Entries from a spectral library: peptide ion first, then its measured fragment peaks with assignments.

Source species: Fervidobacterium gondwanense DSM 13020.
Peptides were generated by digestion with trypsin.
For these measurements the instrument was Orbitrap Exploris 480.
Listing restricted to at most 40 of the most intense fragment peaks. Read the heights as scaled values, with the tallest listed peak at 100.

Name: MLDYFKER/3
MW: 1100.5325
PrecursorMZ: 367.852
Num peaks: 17
120.081 48 immonium F
129.102 20
136.077 20 immonium Y
142.824 13
201.121 13
216.080 15
226.535 70
226.567 100
234.092 14
251.268 11
304.164 13 y2
371.696 15 y5++
429.211 13 y6++
432.256 22 y3
579.324 21 y4
857.416 17 y6
1020.004 13
Assignment confidence: 0.99

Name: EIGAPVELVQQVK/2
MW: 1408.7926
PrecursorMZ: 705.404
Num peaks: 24
127.892 7
142.520 8
169.134 17 internal PV-CO
197.128 14 internal PV
215.139 42 a2
225.124 16 b2-H2O
226.554 100
268.319 7
282.146 21 b3-H2O
300.152 13 b3
323.459 7
326.173 8 internal PVE
343.199 8
347.850 6
400.514 7
439.262 9
445.328 6
502.302 6 y4
520.315 16 y9++
714.453 9 y6
843.491 24 y7
860.140 7
1039.615 50 y9
1167.669 17 y11
Assignment confidence: 0.99

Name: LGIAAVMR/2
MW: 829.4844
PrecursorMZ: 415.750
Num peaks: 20
122.668 4
170.061 7
171.214 4
175.120 6 y1
178.053 6
191.747 5
226.547 51
242.150 5 internal GIA
268.958 5
289.134 5 y2-NH3
313.191 5 internal GIAA
326.968 18
344.977 100
359.023 4
399.006 4
405.229 6 y3
476.268 14 y4
547.303 34 y5
660.388 7 y6
717.408 27 y7
Assignment confidence: 0.99